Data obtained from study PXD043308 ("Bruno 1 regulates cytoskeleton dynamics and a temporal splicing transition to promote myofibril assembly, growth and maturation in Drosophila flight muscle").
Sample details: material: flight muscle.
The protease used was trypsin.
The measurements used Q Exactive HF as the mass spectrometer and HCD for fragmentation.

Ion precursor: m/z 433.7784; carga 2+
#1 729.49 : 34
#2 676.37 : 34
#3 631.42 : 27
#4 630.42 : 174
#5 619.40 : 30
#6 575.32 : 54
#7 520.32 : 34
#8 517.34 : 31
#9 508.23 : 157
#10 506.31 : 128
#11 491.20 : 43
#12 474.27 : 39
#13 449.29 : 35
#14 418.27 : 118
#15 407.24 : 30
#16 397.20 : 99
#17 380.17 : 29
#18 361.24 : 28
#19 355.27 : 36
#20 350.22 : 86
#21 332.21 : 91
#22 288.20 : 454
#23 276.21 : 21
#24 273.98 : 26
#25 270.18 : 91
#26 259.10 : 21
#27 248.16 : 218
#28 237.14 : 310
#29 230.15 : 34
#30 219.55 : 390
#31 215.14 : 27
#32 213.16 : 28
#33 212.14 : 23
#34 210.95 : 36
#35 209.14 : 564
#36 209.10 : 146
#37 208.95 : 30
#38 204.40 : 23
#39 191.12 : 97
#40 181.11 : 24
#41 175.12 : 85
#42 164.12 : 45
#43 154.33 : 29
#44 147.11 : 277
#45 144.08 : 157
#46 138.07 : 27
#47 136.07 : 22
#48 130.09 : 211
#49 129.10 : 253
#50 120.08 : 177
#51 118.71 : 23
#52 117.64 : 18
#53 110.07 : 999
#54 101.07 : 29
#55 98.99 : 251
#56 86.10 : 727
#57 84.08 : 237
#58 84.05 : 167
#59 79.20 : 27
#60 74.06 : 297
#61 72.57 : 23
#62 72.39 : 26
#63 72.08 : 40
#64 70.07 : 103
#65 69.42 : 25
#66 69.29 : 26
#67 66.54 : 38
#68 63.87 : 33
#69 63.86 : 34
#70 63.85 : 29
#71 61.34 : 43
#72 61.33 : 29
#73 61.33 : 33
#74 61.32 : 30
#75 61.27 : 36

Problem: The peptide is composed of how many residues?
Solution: The peptide is 8 residues long.

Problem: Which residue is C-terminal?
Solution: K = lysine.

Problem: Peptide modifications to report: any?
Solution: No reportable modification.

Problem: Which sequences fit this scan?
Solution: HVLVGLTK (99%)

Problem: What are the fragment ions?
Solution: imm. V = 72.08, imm. T = 74.06, imm. K-NH3 = 84.08, imm. L/I = 86.10, imm. H = 110.07, y1-H2O = 129.10, y1-NH3 = 130.09, y1 = 147.11, a2 = 209.14, internal-VL = 213.16, internal-LT = 215.14, y2-H2O = 230.15, b2 = 237.14, y2 = 248.16, internal-LVG = 270.18, b3-H2O = 332.21, b3 = 350.22, y3 = 361.24, y4 = 418.27, b4 = 449.29, b5 = 506.31, y5 = 517.34, b6 = 619.40, y6 = 630.42, y7 = 729.49
Likely interfering peptide: HANGQITTADLR/3 at m/z 432.89, with y1 = 175.12, b2 = 209.10, y2 = 288.20, b4 = 380.17, y4 = 474.27, b5 = 508.23, y5 = 575.32, y6 = 676.37